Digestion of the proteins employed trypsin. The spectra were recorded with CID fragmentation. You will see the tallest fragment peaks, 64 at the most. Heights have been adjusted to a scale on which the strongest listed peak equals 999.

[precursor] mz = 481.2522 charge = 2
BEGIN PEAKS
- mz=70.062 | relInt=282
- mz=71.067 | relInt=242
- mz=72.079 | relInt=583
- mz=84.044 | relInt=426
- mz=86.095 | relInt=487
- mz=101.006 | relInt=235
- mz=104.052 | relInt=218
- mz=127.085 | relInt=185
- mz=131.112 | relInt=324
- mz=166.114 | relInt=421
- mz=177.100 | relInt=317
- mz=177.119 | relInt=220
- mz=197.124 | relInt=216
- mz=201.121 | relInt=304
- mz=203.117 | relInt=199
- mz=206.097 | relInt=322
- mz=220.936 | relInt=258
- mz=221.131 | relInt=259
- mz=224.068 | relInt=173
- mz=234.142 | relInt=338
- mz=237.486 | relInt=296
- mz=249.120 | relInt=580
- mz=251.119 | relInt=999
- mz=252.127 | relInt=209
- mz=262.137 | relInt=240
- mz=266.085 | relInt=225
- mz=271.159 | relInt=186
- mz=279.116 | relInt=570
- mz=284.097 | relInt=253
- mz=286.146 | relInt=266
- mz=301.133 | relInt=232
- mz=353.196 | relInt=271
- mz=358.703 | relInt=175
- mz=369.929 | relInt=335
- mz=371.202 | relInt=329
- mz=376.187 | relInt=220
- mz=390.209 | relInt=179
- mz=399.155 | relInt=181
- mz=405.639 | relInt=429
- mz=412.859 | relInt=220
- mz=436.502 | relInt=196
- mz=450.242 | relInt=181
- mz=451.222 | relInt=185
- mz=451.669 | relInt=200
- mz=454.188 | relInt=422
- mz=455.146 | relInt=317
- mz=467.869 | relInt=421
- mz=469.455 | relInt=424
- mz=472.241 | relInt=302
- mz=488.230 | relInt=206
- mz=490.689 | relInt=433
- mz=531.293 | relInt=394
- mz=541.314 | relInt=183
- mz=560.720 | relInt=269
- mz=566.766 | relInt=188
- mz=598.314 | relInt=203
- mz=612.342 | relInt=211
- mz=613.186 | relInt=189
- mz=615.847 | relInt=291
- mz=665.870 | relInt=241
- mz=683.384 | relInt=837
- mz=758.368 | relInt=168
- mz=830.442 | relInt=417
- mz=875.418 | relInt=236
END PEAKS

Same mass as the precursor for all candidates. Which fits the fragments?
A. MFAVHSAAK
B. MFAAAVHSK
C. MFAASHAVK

Candidate B. A count of matched b and y ions gives 4 for A, 8 for B and 6 for C.

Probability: 0.99
Labelled peaks: 72.079 is Imm-V, 104.052 is Imm-M, 234.142 is y2, 251.119 is a2, 271.159 is y5^2+, 279.116 is b2, 353.196 is y3-H2O, 371.202 is y3, 472.241 is p-H2O^2+, 541.314 is y5, 612.342 is y6, 683.384 is y7, 830.442 is y8